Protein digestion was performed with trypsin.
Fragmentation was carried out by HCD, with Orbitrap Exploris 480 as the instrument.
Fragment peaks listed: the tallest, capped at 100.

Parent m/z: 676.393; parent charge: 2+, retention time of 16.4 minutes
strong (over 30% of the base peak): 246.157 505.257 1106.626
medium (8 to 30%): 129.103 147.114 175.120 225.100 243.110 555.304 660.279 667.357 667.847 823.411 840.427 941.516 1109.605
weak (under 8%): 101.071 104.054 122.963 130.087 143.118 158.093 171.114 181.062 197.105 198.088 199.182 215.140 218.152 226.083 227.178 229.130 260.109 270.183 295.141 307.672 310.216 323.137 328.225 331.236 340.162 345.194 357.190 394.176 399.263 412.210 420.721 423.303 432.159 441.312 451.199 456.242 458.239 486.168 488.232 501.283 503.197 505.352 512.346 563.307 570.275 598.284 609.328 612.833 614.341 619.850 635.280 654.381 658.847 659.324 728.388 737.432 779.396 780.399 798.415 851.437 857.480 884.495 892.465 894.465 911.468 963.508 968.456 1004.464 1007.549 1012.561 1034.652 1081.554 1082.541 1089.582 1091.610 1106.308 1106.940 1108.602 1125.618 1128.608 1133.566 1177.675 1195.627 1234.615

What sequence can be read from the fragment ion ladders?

The 2+ precursor at m/z 676.393 corresponds to a neutral mass of 1350.771 Da.

Start at 19.018 (water plus a proton) and follow the y series from the C-terminus:
y1 175.120: +156.102 = R
y2 246.157: +71.037 = A
y4 458.239: +212.082 = maybe D + P; order not shown
y5 614.341: +156.102 = R
y 911.468: +297.127 = a gap (residues unknown)
y 1125.618: +214.150 = maybe L/I + T; order not shown
MH+ - last y ion: 226.16 = possibly L/I + L/I

From the N-terminus, the b series, with one proton (1.007) as its origin:
b2 227.178: +226.171 = possibly L/I + L/I
b3 328.225: +101.047 = T
b4 441.312: +113.087 = L/I
b5 512.346: +71.034 = A
b 1106.626: +594.280 = a gap (residues unknown)
b 1177.675: +71.049 = A
The whole peptide (MH+ - H2O) lies 156.09 above the last b ion, matching R

The complement of y 614.341 lies 226.10 from b 512.346: maybe E + P; order not shown

Together the steps give [226.171 Da]TLA[226.10 Da]R[212.082 Da]AR, with each open stretch written as its mass. L stands for leucine or isoleucine, which have the same mass.

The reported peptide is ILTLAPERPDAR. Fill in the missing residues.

226.171 Da is IL, whose residues add up to 226.168.
226.10 Da is PE, whose residues add up to 226.095.
212.082 Da is PD, whose residues add up to 212.080.
Calculated mass 1350.762 Da; observed 1350.771 Da.

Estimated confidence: secure
Assigned peaks: 158.093: y1-17; 175.120: y1; 199.182: a2; 215.140: int(LT); 227.178: b2; 229.130: y2-17; 246.157: y2; 310.216: b3-18; 328.225: b3; 399.263: int(LTLA); 412.210: y7-17^2+; 420.721: y7^2+; 423.303: b4-18; 441.312: b4; 456.242: y8^2+; 458.239: y4; 512.346: b5; 563.307: y10^2+; 614.341: y5; 619.850: y11^2+; 823.411: y7-17; 911.468: y8; 1106.626: b10; 1125.618: y10; 1177.675: b11
Another precursor seems to contribute: QNPAGFKYDLAK, charge 2, m/z 676.36; its peaks: 147.114: y1; 218.152: y2; 243.110: b2; 331.236: y3; 340.162: b3; 609.328: y5; 884.495: y7; 941.516: y8; 1109.605: y10